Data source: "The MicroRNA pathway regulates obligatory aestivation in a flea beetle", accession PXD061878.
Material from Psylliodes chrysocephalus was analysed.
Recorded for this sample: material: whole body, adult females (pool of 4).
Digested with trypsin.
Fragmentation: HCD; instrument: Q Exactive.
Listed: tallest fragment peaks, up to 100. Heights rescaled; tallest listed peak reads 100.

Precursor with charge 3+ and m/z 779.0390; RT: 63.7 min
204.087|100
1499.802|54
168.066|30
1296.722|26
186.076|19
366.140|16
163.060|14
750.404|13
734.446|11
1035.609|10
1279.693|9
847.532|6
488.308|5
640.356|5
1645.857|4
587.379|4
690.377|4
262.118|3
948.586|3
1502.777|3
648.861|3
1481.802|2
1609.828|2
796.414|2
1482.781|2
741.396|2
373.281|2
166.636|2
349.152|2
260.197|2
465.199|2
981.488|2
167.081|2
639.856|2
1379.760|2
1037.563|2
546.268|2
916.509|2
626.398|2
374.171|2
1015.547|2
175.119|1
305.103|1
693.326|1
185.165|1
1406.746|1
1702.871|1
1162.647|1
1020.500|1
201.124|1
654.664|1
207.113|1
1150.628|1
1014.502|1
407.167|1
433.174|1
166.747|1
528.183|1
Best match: FN(+1038.38)STLFVDIIK - probable
Chemical formula: C102H163N15O46
Calculated monoisotopic mass: 2334.0877 Da
Precursor mass error: +3.2 ppm
Backbone bonds with an ion: 9 of 10
Precursor neutral mass: 2334.095 Da
Order not fixed by the main ion series: F1-N2
Fragment annotation: 260.197 is y2, 373.281 is y3, 488.308 is y4, 587.379 is y5, 734.446 is y6, 847.532 is y7, 948.586 is y8, 1035.609 is y9, 262.118 is b2, 349.152 is b3, 1150.628 is b10, 433.174 is b4-NH3, 693.326 is b6-NH3, 1020.500 is b9-NH3, 168.066 is HexNAc-2H2O oxonium, 186.076 is HexNAc-H2O oxonium, 204.087 is HexNAc oxonium, 366.140 is HexHexNAc oxonium, 648.861 is Y0++, 750.404 is Y1++, 1296.722 is Y0, 1499.802 is Y1, 1645.857 is Y1+Fuc, 1702.871 is Y2